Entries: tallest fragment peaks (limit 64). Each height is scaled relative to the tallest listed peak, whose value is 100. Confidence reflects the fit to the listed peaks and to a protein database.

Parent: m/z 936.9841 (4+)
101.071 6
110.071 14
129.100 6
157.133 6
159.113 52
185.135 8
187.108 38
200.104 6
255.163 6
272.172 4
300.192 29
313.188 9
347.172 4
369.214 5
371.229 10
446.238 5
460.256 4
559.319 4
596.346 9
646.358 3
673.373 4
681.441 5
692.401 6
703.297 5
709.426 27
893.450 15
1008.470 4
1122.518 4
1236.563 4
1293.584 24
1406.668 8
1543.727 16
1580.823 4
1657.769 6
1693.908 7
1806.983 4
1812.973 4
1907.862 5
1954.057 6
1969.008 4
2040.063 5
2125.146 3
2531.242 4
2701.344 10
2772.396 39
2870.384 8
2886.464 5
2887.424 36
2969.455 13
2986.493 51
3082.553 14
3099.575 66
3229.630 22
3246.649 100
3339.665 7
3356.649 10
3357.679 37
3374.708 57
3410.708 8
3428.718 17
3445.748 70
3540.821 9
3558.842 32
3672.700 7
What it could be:
1. SVLAQFLVDAGIRPVSIASYNHLGNNDGYNLSSPR | 99%
Mods: none | Molecular formula: C165H258N48O52 | Calculated monoisotopic mass: 3743.9020 Da | Precursor error: +1.4 ppm
Peak assignments: 3246.65 (y30), 3445.75 (y32), 3099.58 (y29), 3374.71 (y31), 159.11 (a2), 2986.49 (y28), 2772.40 (y26), 187.11 (b2), 3357.68 (y31-NH3), 2887.42 (y27), 3558.84 (y33), 300.19 (b3), 1293.58 (y12), 3229.63 (y30-NH3), 3428.72 (y32-NH3), 1543.73 (y14), 893.45 (y8), 3082.55 (y29-NH3), 110.07 (Imm-H), 2969.46 (y28-NH3), 3356.65 (y31-H2O), 371.23 (b4), 2701.34 (y25), 3540.82 (y33-H2O), 313.19 (int LAQ), 1406.67 (y13), 2870.38 (y27-NH3), 101.07 (Imm-Q), 200.10 (int AQ), 1657.77 (y15), 446.24 (y4), 1907.86 (y17), 673.37 (y6), 1236.56 (y11), 460.26 (int LAQF), 347.17 (int AQF), 2531.24 (y23), 1122.52 (y10), 1008.47 (y9), 272.17 (y2), 559.32 (y5), 646.36 (b6)

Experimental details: Proteins were digested with trypsin.